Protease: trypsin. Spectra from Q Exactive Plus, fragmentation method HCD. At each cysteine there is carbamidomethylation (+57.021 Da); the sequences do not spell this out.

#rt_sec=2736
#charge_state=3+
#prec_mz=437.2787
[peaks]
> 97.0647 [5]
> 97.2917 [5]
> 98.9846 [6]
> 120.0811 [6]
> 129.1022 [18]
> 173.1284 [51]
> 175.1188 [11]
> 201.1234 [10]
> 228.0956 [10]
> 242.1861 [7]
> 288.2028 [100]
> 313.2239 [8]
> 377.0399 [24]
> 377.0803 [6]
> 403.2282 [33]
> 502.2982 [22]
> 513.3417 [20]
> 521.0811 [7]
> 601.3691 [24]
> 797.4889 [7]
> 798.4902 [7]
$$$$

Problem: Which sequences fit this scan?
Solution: SLLKAPVVVDLR
Probability: 0.99

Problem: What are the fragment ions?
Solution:
173.1284: a(2)
175.1188: y(1)
201.1234: b(2)
242.1861: internal LK
288.2028: y(2)
313.2239: internal LKA
403.2282: y(3)
502.2982: y(4)
513.3417: b(5)
601.3691: y(5)
797.4889: y(7)
798.4902: y(7) M+1